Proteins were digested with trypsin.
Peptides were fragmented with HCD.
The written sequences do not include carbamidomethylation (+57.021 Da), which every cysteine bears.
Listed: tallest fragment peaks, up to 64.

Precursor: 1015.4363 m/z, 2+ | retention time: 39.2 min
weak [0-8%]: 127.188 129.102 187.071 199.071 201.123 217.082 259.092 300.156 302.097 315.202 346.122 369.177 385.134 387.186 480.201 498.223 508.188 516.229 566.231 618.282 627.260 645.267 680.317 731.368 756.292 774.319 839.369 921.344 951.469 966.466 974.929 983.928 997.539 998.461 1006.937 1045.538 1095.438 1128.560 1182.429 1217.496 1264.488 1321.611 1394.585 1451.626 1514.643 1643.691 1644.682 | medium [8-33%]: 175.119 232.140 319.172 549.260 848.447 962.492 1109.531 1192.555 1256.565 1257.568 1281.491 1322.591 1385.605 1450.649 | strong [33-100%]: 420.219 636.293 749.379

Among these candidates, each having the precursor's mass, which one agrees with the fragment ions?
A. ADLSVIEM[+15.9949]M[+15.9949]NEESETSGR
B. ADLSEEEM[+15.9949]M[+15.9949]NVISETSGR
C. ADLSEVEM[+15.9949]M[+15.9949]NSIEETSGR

ADLSEEEM[+15.9949]M[+15.9949]NVISETSGR, option B.

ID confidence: very high
Labelled peaks:
mz,ion
636.293,y6
749.379,y7
420.219,y4
319.172,y3
962.492,y9
549.260,y5
232.140,y2
1109.531,y10
848.447,y8
1385.605,y12
1192.555,y11-64
1257.568,y11 iso1
1256.565,y11
175.119,y1
1281.491,b11
1450.649,y13-64
1321.611,y12-64
300.156,b3
1514.643,y13
217.082,internal SE
369.177,b4-18
618.282,y6-18
201.123,internal LS
346.122,internal SEE
731.368,y7-18
387.186,b4
774.319,b7
1217.496,b11-64
1006.937,precursor-17^2
921.344,b8
1264.488,b11-17
516.229,b5
1644.682,y14 iso1
259.092,internal EE
187.071,b2
645.267,b6
627.260,b6-18
508.188,internal M[+15.9949]M[+15.9949]NV
1182.429,b10
1643.691,y14
498.223,b5-18
1394.585,b12
199.071,internal SE-18